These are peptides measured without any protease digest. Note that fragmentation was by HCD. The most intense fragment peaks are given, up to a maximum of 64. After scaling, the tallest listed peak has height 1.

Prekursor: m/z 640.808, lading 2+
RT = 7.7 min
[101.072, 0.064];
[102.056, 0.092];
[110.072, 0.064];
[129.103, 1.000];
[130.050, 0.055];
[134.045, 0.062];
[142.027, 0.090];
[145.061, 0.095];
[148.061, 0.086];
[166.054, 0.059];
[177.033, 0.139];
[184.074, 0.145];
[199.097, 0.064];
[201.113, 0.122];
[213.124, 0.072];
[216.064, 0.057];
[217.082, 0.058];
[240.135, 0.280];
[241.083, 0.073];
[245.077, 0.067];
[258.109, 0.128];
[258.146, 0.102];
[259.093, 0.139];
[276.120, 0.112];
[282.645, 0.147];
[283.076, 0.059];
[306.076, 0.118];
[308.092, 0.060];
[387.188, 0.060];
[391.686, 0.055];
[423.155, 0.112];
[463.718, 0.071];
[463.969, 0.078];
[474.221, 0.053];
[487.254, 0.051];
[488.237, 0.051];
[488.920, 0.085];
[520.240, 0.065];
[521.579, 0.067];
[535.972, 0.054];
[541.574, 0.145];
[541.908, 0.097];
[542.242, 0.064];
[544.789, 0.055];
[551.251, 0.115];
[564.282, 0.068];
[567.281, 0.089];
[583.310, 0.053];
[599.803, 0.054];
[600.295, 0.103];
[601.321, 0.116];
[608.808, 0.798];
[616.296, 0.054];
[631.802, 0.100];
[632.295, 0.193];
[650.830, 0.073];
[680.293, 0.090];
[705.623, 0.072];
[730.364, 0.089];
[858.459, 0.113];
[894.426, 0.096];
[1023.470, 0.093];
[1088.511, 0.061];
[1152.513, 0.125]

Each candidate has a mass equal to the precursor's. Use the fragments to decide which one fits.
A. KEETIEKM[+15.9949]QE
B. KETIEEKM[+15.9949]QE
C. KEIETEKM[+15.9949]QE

Selected: A, KEETIEKM[+15.9949]QE.

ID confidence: near certain, 99%
Assignments: y1+ at 148.061, y2+ at 276.120, y3+ at 423.155, y4+ at 551.251, y5+ at 680.293, y7+ at 894.426, y8+ at 1023.470, y9+ at 1152.513, b2+ at 258.146, b3+ at 387.188, b4+ at 488.237, b5+ at 601.321, b6+ at 730.364, b7+ at 858.459, b9++ at 567.281, y1-H2O+ at 130.050, y2-H2O+ at 258.109, y2-NH3+ at 259.093, y4-CH4SO+ at 487.254, y5-CH4SO+ at 616.296, y9-CH4SO+ at 1088.511, b2-H2O+ at 240.135, b5-H2O+ at 583.310, parent-CH4SO++ at 608.808, parent-H2O++ at 631.802, parent-NH3++ at 632.295, immonium Q at 101.072, immonium E at 102.056